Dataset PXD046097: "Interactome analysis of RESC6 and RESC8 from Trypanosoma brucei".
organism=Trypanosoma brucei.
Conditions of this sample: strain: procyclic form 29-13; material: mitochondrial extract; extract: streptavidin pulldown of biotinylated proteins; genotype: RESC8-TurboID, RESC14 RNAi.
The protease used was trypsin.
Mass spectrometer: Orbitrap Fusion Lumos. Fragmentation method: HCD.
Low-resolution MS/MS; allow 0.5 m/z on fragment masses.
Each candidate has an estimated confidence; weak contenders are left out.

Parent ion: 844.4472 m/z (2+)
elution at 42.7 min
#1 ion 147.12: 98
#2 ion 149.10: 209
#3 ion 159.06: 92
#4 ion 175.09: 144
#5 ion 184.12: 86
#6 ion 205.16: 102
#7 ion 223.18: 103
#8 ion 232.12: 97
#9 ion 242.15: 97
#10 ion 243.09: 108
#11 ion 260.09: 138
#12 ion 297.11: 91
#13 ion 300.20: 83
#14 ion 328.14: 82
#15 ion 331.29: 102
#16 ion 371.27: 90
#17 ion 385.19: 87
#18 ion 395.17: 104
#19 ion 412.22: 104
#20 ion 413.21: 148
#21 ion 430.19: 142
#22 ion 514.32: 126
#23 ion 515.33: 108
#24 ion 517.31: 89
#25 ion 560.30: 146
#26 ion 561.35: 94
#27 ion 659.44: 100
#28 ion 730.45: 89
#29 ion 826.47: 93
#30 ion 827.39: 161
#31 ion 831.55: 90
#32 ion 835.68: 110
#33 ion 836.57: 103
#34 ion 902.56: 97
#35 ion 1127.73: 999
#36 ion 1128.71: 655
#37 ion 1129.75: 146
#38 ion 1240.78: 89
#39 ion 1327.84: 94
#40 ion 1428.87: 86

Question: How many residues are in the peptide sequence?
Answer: It contains 16 residues.

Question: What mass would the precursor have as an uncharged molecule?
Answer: By the relation M = (m/z − 1.00728) × 2, M is 1686.880 Da.

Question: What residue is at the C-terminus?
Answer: The residue is arginine (R).

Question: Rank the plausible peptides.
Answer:
1) QMTSLPQATTVQVAGR (prob. 99%)

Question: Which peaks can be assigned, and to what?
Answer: y1 = 175.09 | y2 or a2 = 232.12 | b2-18 = 242.15 | b2-17 = 243.09 | b2 = 260.09 | y4-17 = 385.19 | b4-18 = 430.19 | y7 = 730.45 | y8 = 831.55 | parent-18^2+ = 835.68 | y9 = 902.56 | y11 = 1127.73 | y11 M+1 = 1128.71 | y12 = 1240.78 | y13 = 1327.84 | y14 = 1428.87

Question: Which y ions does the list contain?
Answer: y1, y7, y8, y9, y11, y12, y13 and y14.

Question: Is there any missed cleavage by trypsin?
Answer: None were missed.